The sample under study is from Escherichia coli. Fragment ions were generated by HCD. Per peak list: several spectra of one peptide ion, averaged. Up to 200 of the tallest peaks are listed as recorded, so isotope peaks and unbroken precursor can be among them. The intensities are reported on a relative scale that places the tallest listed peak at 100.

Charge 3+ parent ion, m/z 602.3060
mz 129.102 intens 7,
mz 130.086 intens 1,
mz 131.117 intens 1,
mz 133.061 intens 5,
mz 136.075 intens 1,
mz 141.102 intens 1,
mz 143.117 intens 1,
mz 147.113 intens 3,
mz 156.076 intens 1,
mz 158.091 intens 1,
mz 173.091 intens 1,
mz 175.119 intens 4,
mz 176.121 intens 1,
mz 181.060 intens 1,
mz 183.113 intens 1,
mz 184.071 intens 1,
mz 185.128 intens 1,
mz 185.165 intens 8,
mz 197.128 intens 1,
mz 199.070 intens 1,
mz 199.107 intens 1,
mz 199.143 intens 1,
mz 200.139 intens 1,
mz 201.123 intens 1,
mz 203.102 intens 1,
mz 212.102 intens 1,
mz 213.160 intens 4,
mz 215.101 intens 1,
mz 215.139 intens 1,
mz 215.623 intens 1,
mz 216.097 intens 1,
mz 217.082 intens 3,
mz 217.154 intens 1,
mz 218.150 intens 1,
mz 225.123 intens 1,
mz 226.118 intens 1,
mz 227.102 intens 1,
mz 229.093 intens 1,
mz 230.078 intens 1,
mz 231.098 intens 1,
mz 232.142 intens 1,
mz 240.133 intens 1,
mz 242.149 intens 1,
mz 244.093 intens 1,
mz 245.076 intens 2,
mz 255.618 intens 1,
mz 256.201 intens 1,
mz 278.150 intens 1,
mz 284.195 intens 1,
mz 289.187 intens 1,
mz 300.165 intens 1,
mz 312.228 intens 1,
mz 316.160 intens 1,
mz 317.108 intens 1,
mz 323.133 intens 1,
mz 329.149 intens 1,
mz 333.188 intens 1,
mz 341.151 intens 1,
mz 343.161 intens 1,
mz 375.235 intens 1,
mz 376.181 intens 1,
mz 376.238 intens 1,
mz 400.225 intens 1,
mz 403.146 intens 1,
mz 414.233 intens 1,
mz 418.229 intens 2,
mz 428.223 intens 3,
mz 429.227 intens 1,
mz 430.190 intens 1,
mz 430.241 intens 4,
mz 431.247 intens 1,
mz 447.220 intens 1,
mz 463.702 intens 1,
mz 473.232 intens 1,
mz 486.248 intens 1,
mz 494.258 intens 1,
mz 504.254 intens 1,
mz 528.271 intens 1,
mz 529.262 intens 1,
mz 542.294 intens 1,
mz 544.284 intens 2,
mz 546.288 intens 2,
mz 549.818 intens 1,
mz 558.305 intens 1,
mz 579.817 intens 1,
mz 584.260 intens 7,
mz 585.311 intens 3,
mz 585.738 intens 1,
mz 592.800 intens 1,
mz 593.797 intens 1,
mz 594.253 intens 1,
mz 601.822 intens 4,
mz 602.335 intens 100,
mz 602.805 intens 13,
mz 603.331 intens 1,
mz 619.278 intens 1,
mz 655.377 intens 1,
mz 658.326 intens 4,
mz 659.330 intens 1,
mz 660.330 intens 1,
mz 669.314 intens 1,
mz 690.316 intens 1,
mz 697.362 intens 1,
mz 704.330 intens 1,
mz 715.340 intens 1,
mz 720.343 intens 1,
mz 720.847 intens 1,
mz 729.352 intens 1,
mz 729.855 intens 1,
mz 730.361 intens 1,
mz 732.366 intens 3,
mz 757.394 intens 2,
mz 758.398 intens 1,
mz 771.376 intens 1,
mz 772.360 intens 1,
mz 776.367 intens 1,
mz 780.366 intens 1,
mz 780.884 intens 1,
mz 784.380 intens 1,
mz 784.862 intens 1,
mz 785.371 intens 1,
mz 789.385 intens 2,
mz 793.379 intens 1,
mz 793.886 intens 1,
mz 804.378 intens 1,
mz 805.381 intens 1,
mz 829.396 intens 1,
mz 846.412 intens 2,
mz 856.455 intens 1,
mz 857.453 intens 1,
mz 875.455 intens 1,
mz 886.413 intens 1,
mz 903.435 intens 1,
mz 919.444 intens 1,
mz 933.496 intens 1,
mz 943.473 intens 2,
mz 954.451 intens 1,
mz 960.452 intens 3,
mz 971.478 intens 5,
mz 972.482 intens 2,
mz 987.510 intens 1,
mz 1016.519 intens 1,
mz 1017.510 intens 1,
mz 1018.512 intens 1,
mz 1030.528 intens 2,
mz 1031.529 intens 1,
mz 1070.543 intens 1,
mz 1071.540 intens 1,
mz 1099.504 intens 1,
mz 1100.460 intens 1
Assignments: 175.119 = y1, 232.142 = y2, 333.188 = y3, 430.241 = y4, 215.623 = y4²⁺, 544.284 = y5, 658.326 = y6, 757.394 = y7, 1030.528 = y10, 846.412 = y16²⁺, 213.160 = b2, 158.091 = y1-NH3, 316.160 = y3-NH3, 185.165 = a2, 400.225 = SVVN internal, 403.146 = TEGD internal, 176.121 = y1 13C, 431.247 = y4 13C, 659.330 = y6 13C, 758.398 = y7 13C, 1031.529 = y10 13C
Proposed peptide: IVTEGDK(+31.99)SSVVNNPTGR
Certainty: near certain, 99%
Source protein: Stationary-phase-induced ribosome-associated protein (sra, P68191) | Protein positions: 23-39 | Organism: Escherichia coli